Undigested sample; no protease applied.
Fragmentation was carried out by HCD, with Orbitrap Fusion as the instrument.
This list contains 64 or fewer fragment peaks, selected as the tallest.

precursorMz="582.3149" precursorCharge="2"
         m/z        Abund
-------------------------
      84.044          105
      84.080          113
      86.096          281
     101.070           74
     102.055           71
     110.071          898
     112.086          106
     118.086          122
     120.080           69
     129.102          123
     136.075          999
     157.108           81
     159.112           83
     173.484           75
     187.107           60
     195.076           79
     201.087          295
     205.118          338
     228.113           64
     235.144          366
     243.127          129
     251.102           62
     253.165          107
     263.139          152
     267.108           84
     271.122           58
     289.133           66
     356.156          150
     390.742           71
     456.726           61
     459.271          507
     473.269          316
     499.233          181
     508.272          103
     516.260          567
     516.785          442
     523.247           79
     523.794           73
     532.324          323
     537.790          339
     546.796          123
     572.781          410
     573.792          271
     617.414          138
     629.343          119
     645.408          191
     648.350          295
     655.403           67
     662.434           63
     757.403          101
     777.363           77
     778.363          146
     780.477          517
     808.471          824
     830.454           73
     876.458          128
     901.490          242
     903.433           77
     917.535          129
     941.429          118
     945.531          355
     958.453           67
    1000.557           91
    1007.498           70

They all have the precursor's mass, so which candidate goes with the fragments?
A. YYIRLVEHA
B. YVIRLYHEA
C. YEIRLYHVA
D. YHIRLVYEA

Answer: B

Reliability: near certain, 99%
Peak identities: 356.16 [y3] | 901.49 [y7] | 1000.56 [y8] | 263.14 [b2] | 532.32 [b4] | 645.41 [b5] | 808.47 [b6] | 945.53 [b7] | 473.27 [b7^2] | 537.79 [b8^2] | 201.09 [y2-H2O] | 235.14 [a2] | 617.41 [a5] | 780.48 [a6] | 917.54 [a7] | 267.11 [internal-HE] | 84.04 [imm(E-H2O)] | 86.10 [imm(L/I)] | 102.06 [imm(E)] | 110.07 [imm(H)] | 112.09 [imm(R-NH3)] | 136.08 [imm(Y)]
Further peaks fit a co-eluting peptide: RMIDIQTRM, 2+, precursor 582.30. Ions: 516.26 [b4] | 629.34 [b5] | 648.35 [y5] | 757.40 [b6] | 876.46 [y7] | 1007.50 [y8]